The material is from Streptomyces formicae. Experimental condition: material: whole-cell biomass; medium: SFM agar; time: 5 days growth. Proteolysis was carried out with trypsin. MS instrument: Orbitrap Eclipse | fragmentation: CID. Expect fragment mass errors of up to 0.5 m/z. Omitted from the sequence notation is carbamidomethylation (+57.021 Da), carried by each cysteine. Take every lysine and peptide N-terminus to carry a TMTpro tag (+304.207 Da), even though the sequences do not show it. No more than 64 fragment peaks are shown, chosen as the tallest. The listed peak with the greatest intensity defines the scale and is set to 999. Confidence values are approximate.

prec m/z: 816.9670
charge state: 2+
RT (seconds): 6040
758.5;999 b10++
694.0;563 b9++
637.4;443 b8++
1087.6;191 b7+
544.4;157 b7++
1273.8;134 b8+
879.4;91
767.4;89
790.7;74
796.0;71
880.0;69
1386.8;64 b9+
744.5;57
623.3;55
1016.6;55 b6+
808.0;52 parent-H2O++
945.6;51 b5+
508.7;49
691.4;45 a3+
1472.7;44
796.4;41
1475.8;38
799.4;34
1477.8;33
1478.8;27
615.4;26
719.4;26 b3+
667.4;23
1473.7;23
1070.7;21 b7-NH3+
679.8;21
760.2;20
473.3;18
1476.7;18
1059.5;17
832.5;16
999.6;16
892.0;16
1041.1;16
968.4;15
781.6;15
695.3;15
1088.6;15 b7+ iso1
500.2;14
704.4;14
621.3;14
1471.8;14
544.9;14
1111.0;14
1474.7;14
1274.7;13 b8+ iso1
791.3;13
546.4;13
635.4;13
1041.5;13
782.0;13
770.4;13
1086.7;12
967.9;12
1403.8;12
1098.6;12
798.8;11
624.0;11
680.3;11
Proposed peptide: REELLAAWLEV
Est. probability: 99%
Modifications: only the fixed ones; Molecular formula: C69[13C]7H122N16[15N]2O21; From protein: Uncharacterized protein (KY5_4236, A0A291QCQ1); Position in protein: 171-181; Organism: Streptomyces formicae